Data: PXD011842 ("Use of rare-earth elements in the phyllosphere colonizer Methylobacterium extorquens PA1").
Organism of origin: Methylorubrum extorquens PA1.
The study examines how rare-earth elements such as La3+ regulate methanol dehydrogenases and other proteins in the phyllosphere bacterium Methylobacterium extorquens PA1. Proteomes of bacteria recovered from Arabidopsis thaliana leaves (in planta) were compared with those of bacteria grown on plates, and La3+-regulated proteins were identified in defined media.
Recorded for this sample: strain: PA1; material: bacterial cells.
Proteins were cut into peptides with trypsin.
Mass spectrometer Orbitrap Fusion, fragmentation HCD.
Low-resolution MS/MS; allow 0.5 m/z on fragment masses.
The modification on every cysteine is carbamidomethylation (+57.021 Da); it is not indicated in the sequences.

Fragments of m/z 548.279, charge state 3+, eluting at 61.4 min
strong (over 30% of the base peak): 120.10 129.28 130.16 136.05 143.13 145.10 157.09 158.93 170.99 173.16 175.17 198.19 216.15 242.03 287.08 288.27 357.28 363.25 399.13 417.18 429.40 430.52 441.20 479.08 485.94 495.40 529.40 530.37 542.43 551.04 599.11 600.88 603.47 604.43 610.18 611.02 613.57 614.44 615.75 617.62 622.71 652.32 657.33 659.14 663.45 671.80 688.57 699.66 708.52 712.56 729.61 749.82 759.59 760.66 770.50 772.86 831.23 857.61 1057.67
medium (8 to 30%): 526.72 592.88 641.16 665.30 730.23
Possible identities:
#1 GSAALWTVSDITHER	0.99
PTMs: none
Chemical formula: C71H111N21O24
Identified fragments:
145.10 → b2
175.17 → y1
216.15 → b3
429.40 → y7^2
441.20 → y3
479.08 → y8^2
529.40 → y9^2
542.43 → y4
592.88 → b12-18^2
622.71 → y10^2
770.50 → y6
857.61 → y7
1057.67 → y9